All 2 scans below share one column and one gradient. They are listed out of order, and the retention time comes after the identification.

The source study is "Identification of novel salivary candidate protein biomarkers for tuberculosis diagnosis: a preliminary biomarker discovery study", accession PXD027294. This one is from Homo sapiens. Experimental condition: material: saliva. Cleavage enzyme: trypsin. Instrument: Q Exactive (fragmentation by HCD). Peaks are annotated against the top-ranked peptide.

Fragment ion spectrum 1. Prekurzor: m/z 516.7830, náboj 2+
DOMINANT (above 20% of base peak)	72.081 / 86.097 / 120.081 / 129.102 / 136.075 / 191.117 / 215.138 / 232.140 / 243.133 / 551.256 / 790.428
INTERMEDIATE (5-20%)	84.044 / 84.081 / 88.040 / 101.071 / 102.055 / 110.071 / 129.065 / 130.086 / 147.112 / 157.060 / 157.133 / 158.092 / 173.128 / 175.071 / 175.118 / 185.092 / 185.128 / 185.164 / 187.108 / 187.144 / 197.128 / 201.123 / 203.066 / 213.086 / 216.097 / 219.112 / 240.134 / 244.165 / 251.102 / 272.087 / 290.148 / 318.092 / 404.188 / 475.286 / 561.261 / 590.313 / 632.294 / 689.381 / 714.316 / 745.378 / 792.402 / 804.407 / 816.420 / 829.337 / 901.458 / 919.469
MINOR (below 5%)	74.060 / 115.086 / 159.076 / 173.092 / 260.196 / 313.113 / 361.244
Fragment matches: 147.112: y1, 260.196: y2, 361.244: y3, 475.286: y4, 590.313: y5, 689.381: y6, 790.428: y7, 919.469: y8, 243.133: b2, 129.102: y1-H2O, 130.086: y1-NH3, 901.458: y8-H2O, 215.138: a2, 72.081: immonium V, 74.060: immonium T, 84.044: immonium E-H2O, 84.081: immonium K-NH3, 86.097: immonium L/I, 88.040: immonium D, 102.055: immonium E
Possible sequences:
  LETVDNTLK, confident, 99%
Eluted at 25.8 min

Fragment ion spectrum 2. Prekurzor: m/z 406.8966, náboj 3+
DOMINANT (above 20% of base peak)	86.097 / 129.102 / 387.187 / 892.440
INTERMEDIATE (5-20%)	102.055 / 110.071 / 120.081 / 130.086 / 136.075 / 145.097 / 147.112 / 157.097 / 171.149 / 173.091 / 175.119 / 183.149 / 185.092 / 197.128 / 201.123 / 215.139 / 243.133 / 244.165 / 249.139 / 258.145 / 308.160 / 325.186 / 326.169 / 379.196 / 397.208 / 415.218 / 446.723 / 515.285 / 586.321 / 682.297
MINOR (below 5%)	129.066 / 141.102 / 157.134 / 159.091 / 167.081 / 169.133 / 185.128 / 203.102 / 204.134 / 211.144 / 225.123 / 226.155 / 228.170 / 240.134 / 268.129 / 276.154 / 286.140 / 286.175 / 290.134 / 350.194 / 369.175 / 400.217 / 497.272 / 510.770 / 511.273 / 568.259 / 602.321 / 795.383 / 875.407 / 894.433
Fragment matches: 147.112: y1, 276.154: y2, 203.102: y3^2+, 568.259: y4, 682.297: y5, 795.383: y6, 892.440: y7, 446.723: y7^2+, 510.770: y8^2+, 129.102: y1-H2O, 130.086: y1-NH3, 258.145: y2-H2O, 387.187: y3-H2O, 875.407: y7-NH3, 204.134: b4-NH3^2+, 171.149: a2, 325.186: PLN internal, 86.097: immonium L/I, 102.055: immonium E, 136.075: immonium Y, 511.273: y8^2+ M+1
Possible sequences:
  VVKPLNYEEK, confident, 99%
Eluted at 23.1 min